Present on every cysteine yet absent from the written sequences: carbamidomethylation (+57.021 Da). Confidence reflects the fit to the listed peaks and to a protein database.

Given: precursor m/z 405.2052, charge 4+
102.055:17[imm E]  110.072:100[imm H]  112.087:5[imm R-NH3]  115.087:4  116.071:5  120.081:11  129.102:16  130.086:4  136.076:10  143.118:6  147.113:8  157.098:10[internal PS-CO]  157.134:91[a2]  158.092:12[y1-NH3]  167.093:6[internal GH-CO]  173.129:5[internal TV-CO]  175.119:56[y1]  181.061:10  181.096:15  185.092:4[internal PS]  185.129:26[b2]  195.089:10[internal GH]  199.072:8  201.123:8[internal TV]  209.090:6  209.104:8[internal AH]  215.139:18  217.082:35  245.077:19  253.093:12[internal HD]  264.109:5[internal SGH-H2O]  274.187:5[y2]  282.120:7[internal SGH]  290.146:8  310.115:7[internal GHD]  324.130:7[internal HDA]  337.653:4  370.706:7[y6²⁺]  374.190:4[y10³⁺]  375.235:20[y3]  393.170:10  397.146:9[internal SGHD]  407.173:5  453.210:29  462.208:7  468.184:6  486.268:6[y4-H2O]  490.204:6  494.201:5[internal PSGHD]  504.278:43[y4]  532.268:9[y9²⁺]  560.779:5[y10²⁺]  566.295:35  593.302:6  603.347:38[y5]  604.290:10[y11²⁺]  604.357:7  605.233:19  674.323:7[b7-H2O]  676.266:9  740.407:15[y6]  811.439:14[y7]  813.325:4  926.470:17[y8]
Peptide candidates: {"ALEPSGHDAHVETVR": "near certain"}
Mods: none
Cleavages seen: 12 of 14
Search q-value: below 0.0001
Protein's organism: Bordetella bronchiseptica
Precursor neutral mass: 1616.792 Da

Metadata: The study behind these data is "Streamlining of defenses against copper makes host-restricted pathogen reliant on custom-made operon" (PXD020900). The sample derives from Bordetella bronchiseptica. The sample: material: cells; medium: Stainer-Scholte medium. Digestion of the proteins employed trypsin. The instrument was Q Exactive.